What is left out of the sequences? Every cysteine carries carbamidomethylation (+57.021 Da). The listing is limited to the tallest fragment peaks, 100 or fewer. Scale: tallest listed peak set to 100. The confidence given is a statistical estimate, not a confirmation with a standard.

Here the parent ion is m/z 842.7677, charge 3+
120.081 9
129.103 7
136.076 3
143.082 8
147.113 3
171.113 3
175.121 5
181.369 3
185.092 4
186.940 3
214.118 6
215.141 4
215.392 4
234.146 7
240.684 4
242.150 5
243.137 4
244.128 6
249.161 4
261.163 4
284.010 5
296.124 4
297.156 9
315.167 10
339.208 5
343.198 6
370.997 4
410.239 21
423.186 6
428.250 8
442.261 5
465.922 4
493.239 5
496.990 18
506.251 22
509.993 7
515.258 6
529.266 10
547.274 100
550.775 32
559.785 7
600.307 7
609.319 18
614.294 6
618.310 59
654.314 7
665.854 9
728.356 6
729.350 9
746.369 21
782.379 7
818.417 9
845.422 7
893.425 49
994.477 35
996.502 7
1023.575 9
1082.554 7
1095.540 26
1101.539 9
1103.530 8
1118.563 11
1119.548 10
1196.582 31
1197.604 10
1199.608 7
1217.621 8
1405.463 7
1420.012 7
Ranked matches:
1. AAATLQAM(+15.99)ATTAVLTTTFQAPTDSK (99%)
Modifications: oxidation on M8 | Elemental formula: C108H180N28O39S | Bonds covered: 15 of 24 | Protein match: MANSC domain-containing protein 1 (MANSC1, Q9H8J5) | Order not fixed by the main ion series: Q6-A9, T10-A12, T17-F18, P21-D23
Explained peaks: 147.11: y1; 234.15: y2; 547.27: y5; 618.31: y6; 746.37: y7; 994.48: y9; 1095.54: y10; 1196.58: y11; 143.08: b2; 214.12: b3; 315.17: b4; 428.25: b5; 845.42: b9; 1118.56: b12; 1217.62: b13; 129.10: y1-18; 529.27: y5-18; 600.31: y6-18; 728.36: y7-18; 729.35: y7-17; 297.16: b4-18; 410.24: b5-18; 1199.61: b13-18; 171.11: internal AV; 215.14: internal TL; 242.15: internal LQ; 244.13: internal AAT; 343.20: internal TLQ; 120.08: imm. F

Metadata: organism=Homo sapiens. Digestion enzyme: trypsin. The technique used to fragment the peptides was HCD.